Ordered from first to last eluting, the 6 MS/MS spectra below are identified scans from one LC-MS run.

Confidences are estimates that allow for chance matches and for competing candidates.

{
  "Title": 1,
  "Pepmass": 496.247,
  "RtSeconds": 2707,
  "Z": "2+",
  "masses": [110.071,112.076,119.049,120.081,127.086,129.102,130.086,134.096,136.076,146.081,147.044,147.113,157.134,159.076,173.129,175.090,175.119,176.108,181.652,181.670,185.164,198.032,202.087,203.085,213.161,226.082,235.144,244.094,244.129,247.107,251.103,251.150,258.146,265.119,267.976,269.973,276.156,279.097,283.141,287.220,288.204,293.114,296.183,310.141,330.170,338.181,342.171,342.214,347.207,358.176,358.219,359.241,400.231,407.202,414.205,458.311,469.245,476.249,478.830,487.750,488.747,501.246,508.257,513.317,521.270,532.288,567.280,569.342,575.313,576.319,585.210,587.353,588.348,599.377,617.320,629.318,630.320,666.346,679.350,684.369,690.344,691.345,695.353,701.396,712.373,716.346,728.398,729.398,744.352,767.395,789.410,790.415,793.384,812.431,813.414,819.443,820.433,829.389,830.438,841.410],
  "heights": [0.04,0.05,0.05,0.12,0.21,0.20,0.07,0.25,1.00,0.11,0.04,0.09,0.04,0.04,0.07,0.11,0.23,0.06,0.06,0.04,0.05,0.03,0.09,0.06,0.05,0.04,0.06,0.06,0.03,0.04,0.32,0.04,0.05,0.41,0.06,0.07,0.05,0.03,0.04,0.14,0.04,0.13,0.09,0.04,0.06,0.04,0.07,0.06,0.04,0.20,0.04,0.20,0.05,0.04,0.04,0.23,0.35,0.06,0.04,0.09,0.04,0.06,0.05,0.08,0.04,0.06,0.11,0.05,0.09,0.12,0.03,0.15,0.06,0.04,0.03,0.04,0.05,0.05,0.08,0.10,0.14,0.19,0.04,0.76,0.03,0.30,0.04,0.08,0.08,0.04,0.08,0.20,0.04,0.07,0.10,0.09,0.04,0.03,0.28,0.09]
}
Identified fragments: 175.12 -> y1 +R, 347.21 -> y3 +TA, 476.25 -> y4 +E, 575.31 -> y5 +V, 690.34 -> y6 +D, 789.41 -> y7 +V, 203.09 -> b2 +AM, 175.09 -> a2
Candidates:
* AMVDVETAR, 90%
Modified residues: none
Theoretical neutral mass: 990.4804 Da
Backbone bonds with an ion: 6 of 8
Protein match: Peptidoglycan endopeptidase RipA (ripA, O53168)
Order not fixed by the main ion series: A1-M2, T7-A8

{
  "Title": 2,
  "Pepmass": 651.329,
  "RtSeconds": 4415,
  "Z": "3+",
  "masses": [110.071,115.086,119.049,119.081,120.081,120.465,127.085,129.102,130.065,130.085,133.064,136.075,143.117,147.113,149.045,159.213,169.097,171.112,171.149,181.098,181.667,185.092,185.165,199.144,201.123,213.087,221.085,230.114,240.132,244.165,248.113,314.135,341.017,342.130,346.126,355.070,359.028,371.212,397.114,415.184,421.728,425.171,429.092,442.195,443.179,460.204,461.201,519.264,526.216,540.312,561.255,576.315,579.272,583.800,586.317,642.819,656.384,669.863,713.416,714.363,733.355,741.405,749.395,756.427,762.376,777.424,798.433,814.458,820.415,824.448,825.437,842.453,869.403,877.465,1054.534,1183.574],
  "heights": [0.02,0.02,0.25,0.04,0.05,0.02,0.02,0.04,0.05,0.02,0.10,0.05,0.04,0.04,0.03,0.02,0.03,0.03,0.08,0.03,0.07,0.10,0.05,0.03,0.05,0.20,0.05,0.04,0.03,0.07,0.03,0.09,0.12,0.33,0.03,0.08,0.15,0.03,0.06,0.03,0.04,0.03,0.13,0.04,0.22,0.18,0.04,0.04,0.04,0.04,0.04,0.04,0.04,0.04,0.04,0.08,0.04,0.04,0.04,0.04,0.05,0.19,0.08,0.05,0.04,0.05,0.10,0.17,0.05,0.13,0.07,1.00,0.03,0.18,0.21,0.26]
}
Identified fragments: 147.11 -> y1 +K, 244.17 -> y2 +P, 579.27 -> y5 +TSM[Oxidation], 749.40 -> y7 +VA, 820.42 -> y8 +A, 762.38 -> b7, 129.10 -> y1-H2O, 130.09 -> y1-NH3, 461.20 -> y4-NH3, 586.32 -> y6-CH4SO, 756.43 -> y8-CH4SO, 185.09 -> b2-H2O, 314.14 -> b3-H2O, 136.08 -> Imm-Y
Candidates:
* TTEPGYLSPSVAVATSM[Oxidation]PK, 90%
Modified residues: oxidation on M17
Theoretical neutral mass: 1950.9608 Da
Backbone bonds with an ion: 6 of 18
Protein match: Probable cytosol aminopeptidase (pepA, P9WHT3)
Order not fixed by the main ion series: T1-L7, S8-V11, V13-A14, T15-M17

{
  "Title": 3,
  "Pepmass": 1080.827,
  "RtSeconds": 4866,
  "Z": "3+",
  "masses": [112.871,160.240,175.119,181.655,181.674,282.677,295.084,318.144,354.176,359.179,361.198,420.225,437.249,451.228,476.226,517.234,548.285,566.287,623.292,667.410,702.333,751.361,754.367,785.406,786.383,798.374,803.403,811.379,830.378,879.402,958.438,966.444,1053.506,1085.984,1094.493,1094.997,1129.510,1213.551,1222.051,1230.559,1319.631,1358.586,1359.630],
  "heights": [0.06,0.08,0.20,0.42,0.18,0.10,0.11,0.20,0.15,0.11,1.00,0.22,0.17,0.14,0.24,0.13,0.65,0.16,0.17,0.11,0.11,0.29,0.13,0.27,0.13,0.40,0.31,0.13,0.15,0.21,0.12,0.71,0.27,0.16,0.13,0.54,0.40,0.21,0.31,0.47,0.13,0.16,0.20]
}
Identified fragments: 175.12 -> y1 +R, 361.20 -> y2 +W, 476.23 -> y3 +D, 623.29 -> y4 +F, 751.36 -> y5 +Q, 879.40 -> y6 +Q, 966.44 -> y7 +S, 1129.51 -> y8 +Y, 1230.56 -> y9 +T, 1358.59 -> y10 +Q, 1094.49 -> y18++, 1222.05 -> y21++ +PGT, 798.37 -> b7, 1053.51 -> b10 +PGT, 1213.55 -> y9-NH3, 1085.98 -> y18-NH3++, 318.14 -> int PGY, 354.18 -> int PQQ, 420.23 -> int PPPQ, 451.23 -> int PPQQ, 548.29 -> int PPPQQ
Candidates:
* YSPPPQQPGTPGYAQGQQQTYSQQFDWR, 90%
Modified residues: none
Theoretical neutral mass: 3239.4697 Da
Backbone bonds with an ion: 12 of 27
Protein match: Serine protease PepD (pepD, O53896)
Order not fixed by the main ion series: Y1-Q7, P8-T10, P11-Q18

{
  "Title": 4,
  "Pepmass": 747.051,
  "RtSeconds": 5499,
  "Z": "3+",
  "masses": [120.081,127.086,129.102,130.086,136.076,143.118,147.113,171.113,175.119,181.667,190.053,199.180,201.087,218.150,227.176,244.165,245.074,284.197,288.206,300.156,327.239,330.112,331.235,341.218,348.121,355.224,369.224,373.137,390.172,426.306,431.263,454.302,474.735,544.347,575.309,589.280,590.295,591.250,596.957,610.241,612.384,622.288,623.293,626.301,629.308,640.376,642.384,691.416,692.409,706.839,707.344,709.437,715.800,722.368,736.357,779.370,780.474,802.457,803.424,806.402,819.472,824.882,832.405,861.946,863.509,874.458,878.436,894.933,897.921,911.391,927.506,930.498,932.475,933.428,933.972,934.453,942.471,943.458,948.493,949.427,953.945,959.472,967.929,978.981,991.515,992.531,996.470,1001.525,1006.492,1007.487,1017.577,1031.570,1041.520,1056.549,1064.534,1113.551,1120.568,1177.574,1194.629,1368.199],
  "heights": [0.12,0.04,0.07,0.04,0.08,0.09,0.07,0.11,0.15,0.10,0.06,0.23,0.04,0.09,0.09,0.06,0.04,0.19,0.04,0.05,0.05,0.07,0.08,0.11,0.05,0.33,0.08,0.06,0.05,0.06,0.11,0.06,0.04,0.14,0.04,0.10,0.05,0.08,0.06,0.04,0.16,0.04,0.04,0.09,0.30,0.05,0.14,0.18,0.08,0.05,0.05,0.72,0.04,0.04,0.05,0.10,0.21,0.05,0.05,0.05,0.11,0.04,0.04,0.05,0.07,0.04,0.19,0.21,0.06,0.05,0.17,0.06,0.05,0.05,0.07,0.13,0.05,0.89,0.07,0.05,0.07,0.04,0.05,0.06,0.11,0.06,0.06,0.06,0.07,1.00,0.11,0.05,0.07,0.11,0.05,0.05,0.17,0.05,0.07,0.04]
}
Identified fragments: 175.12 -> y1 +R, 288.21 -> y2 +I, 612.38 -> y5 +PNL, 709.44 -> y6 +P, 355.22 -> y6++, 780.47 -> y7 +A, 927.51 -> y8 +M[Oxidation], 1056.55 -> y9 +E, 171.11 -> b2 +AV, 284.20 -> b3 +L, 341.22 -> b4 +G, 454.30 -> b5 +I, 1041.52 -> b12, 692.41 -> y6-NH3, 863.51 -> y8-CH4SO, 143.12 -> a2, 426.31 -> a5, 330.11 -> int AEM[Oxidation]-H2O, 348.12 -> int AEM[Oxidation]
Candidates:
* AVLGIDGSVDGGAAEM[Oxidation]APPNLIR, 99%
Modified residues: oxidation on M16
Theoretical neutral mass: 2238.1314 Da
Backbone bonds with an ion: 12 of 22
Protein match: NAD-specific glutamate dehydrogenase (gdh, O53203)
Order not fixed by the main ion series: A1-V2, D6-G12, P19-L21

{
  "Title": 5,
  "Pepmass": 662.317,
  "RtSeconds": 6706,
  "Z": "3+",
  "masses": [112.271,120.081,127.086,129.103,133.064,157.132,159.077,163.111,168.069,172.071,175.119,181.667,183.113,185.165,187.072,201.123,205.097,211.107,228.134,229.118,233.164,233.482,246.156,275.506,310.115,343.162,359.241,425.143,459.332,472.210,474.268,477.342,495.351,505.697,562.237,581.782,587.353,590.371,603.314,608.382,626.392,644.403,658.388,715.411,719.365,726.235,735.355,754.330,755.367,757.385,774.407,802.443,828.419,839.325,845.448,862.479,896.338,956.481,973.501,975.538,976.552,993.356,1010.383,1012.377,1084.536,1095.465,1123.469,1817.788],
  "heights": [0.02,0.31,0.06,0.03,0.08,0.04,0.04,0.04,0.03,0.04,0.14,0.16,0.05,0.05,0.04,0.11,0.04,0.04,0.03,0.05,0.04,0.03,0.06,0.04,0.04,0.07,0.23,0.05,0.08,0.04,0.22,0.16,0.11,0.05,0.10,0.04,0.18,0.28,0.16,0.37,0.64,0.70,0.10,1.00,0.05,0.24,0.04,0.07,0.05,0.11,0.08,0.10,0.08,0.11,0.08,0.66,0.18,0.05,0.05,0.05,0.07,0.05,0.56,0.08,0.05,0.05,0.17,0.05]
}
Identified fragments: 175.12 -> y1 +R, 359.24 -> y3 +AL, 474.27 -> y4 +D, 587.35 -> y5 +L, 658.39 -> y6 +A, 715.41 -> y7 +G, 862.48 -> y8 +F, 310.12 -> b3 +DGH, 425.14 -> b4 +D, 726.24 -> b7 +GED, 839.33 -> b8 +L, 896.34 -> b9 +G, 1010.38 -> b10 +N, 505.70 -> b10++, 1123.47 -> b11 +L, 562.24 -> b11++, 845.45 -> y8-NH3, 993.36 -> b10-NH3, 159.08 -> int GE-CO, 172.07 -> int GN, 187.07 -> int GE, 201.12 -> int DL-CO, 205.10 -> int FG, 228.13 -> int NL, 229.12 -> int DL, 120.08 -> Imm-F
Candidates:
* DGHDGEDLGNLFGALDALR, 99%
Modified residues: none
Theoretical neutral mass: 1983.9286 Da
Backbone bonds with an ion: 13 of 18
Protein match: Probable respiratory nitrate reductase (Beta chain) NarH (narH, O06560)
Order not fixed by the main ion series: D1-H3, G5-D7, A17-L18

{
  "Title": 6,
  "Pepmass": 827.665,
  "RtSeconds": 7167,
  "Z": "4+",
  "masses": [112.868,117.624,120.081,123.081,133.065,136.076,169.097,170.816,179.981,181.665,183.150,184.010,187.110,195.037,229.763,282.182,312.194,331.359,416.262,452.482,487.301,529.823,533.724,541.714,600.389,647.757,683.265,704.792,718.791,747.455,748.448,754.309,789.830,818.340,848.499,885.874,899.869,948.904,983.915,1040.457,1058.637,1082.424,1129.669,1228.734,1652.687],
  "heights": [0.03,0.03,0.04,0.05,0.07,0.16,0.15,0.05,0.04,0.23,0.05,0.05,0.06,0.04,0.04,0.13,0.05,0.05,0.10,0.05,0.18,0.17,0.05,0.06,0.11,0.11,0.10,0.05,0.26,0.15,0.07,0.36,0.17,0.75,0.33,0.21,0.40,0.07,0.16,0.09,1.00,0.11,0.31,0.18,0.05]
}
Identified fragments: 416.26 -> y4, 487.30 -> y5 +A, 600.39 -> y6 +L, 747.46 -> y7 +F, 848.50 -> y8 +T, 1058.64 -> y10 +PL, 529.82 -> y10++, 1129.67 -> y11 +A, 1228.73 -> y12 +V, 1082.42 -> b9, 541.71 -> b9++, 647.76 -> b11++ +PD, 683.27 -> b12++ +A, 718.79 -> b13++ +A, 754.31 -> b14++ +A, 789.83 -> b15++ +A, 818.34 -> b16++ +G, 899.87 -> b17++ +Y, 983.92 -> b19++ +PA, 1040.46 -> b20++ +L, 169.10 -> int PA, 282.18 -> int PAL, 312.19 -> int PLT, 120.08 -> Imm-F, 136.08 -> Imm-Y
Candidates:
* DDHPTHYSEPDAAAAGYPALVAPLTFLAIAGR, 99%
Modified residues: none
Theoretical neutral mass: 3306.6309 Da
Backbone bonds with an ion: 17 of 31
Protein match: UPF0336 protein Rv0504c (Rv0504c, P9WFK3)
Order not fixed by the main ion series: D1-E9, P10-D11, P18-A19, P23-L24, I29-R32

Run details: Sample source (organism): Mycobacterium tuberculosis H37Rv. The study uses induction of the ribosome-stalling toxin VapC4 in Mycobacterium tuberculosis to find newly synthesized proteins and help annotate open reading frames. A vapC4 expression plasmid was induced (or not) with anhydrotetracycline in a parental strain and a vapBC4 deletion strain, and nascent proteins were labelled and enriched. The proteins had been digested by trypsin. The instrument used was Orbitrap Eclipse.